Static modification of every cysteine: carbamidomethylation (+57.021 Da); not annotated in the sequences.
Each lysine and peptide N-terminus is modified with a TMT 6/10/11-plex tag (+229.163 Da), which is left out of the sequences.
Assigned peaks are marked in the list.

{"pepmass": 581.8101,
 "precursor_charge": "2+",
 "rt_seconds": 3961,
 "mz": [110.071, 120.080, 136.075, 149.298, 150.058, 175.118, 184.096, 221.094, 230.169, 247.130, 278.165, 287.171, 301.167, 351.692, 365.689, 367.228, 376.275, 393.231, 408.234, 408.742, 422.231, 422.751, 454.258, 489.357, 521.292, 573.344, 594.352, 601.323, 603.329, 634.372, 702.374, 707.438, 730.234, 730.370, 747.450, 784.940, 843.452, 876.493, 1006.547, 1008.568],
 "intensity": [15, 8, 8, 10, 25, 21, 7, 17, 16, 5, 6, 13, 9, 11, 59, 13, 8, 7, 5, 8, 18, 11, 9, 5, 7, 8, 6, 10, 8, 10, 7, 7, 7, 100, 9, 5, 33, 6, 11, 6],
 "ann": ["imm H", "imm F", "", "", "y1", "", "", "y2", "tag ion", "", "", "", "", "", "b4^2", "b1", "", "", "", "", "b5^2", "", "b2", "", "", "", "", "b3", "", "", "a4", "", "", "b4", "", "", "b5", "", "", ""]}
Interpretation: HSFEIVAM
Match confidence: secure
Monoisotopic mass: 1161.6055 Da
Explained intensity: 60%
Bond coverage: 7 of 7
Neutral mass: 1161.606 Da
Specificity: one end was not made by the enzyme

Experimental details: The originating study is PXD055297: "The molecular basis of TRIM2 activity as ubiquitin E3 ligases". Species listed for the study: Homo sapiens and Mus musculus. Conditions of this sample: method: TMT isobaric labelling, high pH reversed-phase fractionation, nanoLC-MS/MS DDA; fraction: fraction 11. Protein cleavage by trypsin. Note that fragmentation was by HCD.